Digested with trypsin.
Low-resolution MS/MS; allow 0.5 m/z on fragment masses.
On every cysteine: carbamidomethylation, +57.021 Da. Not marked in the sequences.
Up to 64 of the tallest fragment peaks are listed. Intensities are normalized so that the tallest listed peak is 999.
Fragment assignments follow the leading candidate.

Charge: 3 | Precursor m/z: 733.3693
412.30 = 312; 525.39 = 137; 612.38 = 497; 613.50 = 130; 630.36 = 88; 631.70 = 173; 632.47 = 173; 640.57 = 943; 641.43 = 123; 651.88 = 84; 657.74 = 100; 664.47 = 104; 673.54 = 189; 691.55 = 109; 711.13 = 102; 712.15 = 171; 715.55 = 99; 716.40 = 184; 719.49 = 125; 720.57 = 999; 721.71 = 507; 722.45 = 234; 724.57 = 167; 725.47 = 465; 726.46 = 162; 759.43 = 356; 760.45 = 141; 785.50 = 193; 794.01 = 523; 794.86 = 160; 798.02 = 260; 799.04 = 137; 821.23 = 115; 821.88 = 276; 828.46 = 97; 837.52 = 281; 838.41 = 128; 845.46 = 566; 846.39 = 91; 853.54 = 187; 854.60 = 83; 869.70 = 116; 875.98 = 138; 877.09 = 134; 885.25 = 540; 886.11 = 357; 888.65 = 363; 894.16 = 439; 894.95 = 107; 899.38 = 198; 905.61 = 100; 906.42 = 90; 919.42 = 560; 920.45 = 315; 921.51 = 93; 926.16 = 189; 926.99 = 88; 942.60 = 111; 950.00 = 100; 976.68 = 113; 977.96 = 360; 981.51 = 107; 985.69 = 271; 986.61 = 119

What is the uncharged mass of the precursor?
2197.086 Da [(m/z − 1.00728) × 3].

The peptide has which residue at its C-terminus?
Lysine, symbol K.

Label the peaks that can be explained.
* 412.30 = y4
* 525.39 = y5 +L
* 612.38 = y6 +S
* 725.47 = y7 +L
* 853.54 = y8 +Q
* 981.51 = y9 +Q
* 640.57 = y12^2+ +PSN
* 720.57 = y13^2+ +C
* 905.61 = y16^2+ +KLE
* 985.69 = y17^2+ +C
* 630.36 = b5
* 759.43 = b6 +E
* 919.42 = b7 +C
* 673.54 = b11^2+
* 794.01 = b13^2+ +QL
* 837.52 = b14^2+ +S
* 894.16 = b15^2+ +L
* 942.60 = b16^2+ +P
* 977.96 = b17^2+ +A
* 613.50 = y6 isotope
* 726.46 = y7 isotope
* 760.45 = b6 isotope
* 854.60 = y8 isotope
* 920.45 = b7 isotope

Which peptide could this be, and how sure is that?
1) DICKLECPSNQQLSLPAPK [0.99]

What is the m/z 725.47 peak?
The ion observed at m/z 725.47 is y7. It represents the last 7 residues (LSLPAPK), charge 1+.

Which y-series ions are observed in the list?
y4, y5, y6, y7, y8, y9, y12, y13, y16 and y17.